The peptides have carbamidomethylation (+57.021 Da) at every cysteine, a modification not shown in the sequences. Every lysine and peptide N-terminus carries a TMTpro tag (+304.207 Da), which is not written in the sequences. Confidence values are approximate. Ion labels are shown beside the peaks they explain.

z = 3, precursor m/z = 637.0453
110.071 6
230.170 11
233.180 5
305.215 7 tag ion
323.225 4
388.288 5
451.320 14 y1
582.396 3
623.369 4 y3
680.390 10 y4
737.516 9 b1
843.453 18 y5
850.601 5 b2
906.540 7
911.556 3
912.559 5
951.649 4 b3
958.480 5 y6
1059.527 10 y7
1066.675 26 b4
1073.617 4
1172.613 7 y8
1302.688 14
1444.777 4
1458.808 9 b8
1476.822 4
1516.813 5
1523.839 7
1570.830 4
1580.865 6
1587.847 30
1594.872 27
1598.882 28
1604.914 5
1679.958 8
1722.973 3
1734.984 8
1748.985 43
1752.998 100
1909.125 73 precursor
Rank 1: KITDYGGDK (0.99)
Molecular formula: C67[13C]21H144N14[15N]6O25 | Monoisotopic mass: 1908.1138 Da | Precursor error: +0.1 ppm | Cleavages seen: 7 of 8 | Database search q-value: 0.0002

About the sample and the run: The sample was taken from Rattus norvegicus. Sample conditions: material: hippocampus; time: young adult (8 weeks old at start); tmt mix: ethanol gavage and water gavage rats; fraction: 9. Protease for the digest: trypsin. The experiment used Q Exactive HF as its mass spectrometer.